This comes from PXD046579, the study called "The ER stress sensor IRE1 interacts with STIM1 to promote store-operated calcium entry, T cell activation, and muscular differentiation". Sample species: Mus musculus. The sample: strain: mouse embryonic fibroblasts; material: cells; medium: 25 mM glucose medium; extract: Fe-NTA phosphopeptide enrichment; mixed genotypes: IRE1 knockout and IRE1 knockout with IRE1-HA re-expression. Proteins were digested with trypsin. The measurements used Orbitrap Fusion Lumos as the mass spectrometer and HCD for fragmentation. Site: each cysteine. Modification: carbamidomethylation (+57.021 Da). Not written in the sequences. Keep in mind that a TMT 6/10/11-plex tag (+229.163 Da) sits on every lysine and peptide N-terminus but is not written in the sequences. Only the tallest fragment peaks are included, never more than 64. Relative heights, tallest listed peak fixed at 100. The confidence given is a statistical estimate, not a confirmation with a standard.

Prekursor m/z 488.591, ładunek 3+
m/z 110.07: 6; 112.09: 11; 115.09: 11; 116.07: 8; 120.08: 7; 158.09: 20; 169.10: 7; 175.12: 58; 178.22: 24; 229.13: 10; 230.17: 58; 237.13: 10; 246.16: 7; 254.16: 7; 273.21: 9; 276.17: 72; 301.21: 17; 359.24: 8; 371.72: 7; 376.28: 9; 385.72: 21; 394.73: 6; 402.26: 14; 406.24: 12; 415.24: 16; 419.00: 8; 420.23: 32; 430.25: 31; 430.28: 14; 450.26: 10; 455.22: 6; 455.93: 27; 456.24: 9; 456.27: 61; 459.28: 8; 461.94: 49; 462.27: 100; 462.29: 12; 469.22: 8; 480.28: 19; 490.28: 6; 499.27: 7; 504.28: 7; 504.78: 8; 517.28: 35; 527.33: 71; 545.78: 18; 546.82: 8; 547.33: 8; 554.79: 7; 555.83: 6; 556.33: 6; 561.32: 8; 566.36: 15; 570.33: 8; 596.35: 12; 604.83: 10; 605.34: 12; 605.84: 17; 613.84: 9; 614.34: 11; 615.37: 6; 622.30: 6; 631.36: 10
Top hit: AESPRS(+79.97)PALAR (prob. 0.99)
Modified residues: phosphorylation on S6
Monoisotopic mass: 1462.7496 Da
Intensity explained: 44%
Backbone bonds with an ion: 10 of 10
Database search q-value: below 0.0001
Neutral mass: 1462.751 Da
Stretches of unproven order: none
Annotated peaks: [(112.09, "imm(R-NH3)"), (158.09, "y1-NH3"), (175.12, "y1"), (229.13, "y2-NH3"), (230.17, "whole tag"), (246.16, "y2"), (273.21, "a1"), (301.21, "b1"), (359.24, "y3"), (385.72, "b5++"), (402.26, "a2"), (420.23, "b6-H3PO4++"), (430.25, "b2"), (430.28, "y4"), (455.93, "precursor-H3PO4+++"), (469.22, "b6++"), (499.27, "b3-H2O"), (504.28, "b8-H3PO4++"), (504.78, "b8-H3PO4++ M+1"), (517.28, "b3"), (527.33, "y5"), (596.35, "y6-H3PO4"), (614.34, "b4")]